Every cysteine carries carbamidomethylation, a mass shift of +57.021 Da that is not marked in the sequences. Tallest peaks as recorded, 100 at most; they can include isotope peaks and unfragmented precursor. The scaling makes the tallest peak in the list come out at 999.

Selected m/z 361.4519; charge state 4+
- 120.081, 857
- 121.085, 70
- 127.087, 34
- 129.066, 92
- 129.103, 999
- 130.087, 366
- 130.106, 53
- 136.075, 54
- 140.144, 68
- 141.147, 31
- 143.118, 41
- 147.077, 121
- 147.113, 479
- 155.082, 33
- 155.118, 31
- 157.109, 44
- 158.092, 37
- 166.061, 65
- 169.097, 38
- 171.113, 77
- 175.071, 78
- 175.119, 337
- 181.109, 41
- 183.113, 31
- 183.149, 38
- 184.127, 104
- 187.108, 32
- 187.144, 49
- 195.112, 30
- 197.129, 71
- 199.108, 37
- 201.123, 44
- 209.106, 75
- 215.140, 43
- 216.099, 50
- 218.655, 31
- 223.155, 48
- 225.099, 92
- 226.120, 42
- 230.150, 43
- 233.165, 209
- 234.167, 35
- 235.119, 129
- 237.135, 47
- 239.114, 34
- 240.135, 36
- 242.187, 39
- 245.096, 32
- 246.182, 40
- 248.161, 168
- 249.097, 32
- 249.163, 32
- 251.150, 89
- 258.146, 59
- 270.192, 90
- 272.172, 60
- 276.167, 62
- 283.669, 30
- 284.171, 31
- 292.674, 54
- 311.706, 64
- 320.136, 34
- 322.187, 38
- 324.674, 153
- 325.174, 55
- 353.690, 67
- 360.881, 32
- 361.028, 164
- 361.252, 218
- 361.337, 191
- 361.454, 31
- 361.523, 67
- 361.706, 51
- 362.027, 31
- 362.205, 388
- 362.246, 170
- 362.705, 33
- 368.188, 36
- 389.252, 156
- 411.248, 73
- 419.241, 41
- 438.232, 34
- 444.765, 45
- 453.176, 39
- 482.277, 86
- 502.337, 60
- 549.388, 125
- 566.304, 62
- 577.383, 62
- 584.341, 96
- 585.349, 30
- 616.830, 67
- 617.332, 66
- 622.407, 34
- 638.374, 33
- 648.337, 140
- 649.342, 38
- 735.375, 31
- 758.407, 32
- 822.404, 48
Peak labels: y1-H2O (129.10) | y1-NH3 (130.09) | y1-H2O iso1 (130.11) | y1 (147.11) | a2 (183.15) | y2-H2O (230.15) | y2 (248.16) | y2 iso1 (249.16) | p^4 (361.45) | p^4 iso1 (361.71) | y3-NH3 (368.19) | y7^2 (444.77) | y4 (482.28) | y9^2 (566.30) | y10^2 (616.83) | y10^2 iso1 (617.33) | y5 (638.37)
Interpretation: IPTNEHLRPHTK
Conf.: 99%
PTMs: none
Formula: C63H103N21O18
Calculated mass: 1441.7790 Da
Mass error: -0.3 ppm
Matched intensity: 28%
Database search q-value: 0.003
From protein: Transformation/transcription domain-associated protein (TRRAP, Q9Y4A5)
Residues: 100-111
Precursor neutral mass: 1441.778 Da
Residues the ladder does not order: I1-P2, N4-E5, H6-L7, P9-H10

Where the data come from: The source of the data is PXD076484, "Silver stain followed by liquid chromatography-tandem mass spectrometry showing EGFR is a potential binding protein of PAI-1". Sample origin: Homo sapiens. Experimental condition: strain: Panc-1; material: pancreatic ductal adenocarcinoma cells; treatment: pull-down with bait Flag-PAI-1; extract: anti-Flag immunoprecipitate. The digest was prepared with trypsin. Mass spectrometer Q Exactive Plus, fragmentation HCD.